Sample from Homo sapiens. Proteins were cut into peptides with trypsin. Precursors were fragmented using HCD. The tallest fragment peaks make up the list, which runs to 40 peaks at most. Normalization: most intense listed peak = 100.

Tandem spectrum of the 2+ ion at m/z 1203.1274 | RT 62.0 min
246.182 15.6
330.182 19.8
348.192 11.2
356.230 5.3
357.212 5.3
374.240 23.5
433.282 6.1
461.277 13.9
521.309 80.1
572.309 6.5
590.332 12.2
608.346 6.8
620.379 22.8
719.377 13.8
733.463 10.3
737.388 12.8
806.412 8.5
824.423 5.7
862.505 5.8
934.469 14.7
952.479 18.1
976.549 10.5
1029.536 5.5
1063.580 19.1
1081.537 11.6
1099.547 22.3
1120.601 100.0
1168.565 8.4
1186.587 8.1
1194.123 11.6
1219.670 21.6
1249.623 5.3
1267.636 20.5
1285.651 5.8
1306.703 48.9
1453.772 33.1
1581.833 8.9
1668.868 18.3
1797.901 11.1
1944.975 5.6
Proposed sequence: FTVLFESQFSVGSNELVFQVK (99%)
Modifications: none
Elemental formula: C113H169N25O33
Calculated monoisotopic mass: 2404.2315 Da
Mass error: +3.7 ppm
Bonds covered: 17 of 20
Species: Homo sapiens
Measured neutral mass: 2404.240 Da
Order taken from the database: F1-V3, V20-K21
Ion assignments: 246.182: y2; 330.182: b3-H2O; 348.192: b3; 356.230: y3-H2O; 357.212: y3-NH3; 374.240: y3; 433.282: a4; 461.277: b4; 521.309: y4; 590.332: b5-H2O; 608.346: b5; 620.379: y5; 719.377: b6-H2O; 733.463: y6; 737.388: b6; 806.412: b7-H2O; 824.423: b7; 862.505: y7; 934.469: b8-H2O; 952.479: b8; 976.549: y8; 1029.536: y18^2+; 1063.580: y9; 1081.537: b9-H2O; 1099.547: b9; 1120.601: y10; 1168.565: b10-H2O; 1186.587: b10; 1194.123: precursor-H2O^2+; 1219.670: y11; 1267.636: b11-H2O; 1285.651: b11; 1306.703: y12; 1453.772: y13; 1581.833: y14; 1668.868: y15; 1797.901: y16; 1944.975: y17